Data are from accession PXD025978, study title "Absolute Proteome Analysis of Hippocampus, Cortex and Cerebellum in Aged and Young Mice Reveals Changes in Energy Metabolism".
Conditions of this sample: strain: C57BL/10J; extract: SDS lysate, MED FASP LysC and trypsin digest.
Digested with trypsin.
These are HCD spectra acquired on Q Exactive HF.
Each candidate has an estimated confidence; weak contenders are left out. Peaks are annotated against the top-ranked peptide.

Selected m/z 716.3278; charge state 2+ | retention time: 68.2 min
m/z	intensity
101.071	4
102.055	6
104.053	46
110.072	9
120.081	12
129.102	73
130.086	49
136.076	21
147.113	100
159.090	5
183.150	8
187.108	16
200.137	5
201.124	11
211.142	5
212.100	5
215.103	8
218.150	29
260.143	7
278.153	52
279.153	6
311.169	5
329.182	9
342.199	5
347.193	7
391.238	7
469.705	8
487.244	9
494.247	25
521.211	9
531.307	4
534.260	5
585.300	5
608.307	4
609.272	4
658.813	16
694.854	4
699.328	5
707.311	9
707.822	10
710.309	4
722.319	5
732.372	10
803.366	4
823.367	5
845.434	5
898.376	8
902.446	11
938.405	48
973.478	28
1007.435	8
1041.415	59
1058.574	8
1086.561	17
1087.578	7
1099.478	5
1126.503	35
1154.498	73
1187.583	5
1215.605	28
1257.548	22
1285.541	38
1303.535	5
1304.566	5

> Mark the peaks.
immonium M	104.053
y1-H2O	129.102
y1-NH3	130.086
immonium Y	136.076
y1	147.113
a2	187.108
b2	215.103
y2-H2O	260.143
y2	278.153
y3	391.238
b8^2	469.705
y4	494.247
b9^2	521.211
y5	609.272
y11^2	658.813
y8	898.376
b8	938.405
b9	1041.415
a10	1126.503
b10	1154.498
a11	1257.548
b11	1285.541

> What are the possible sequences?
DVYRGMTDCLMK (99%)

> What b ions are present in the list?
b2, b8, b9, b10 and b11.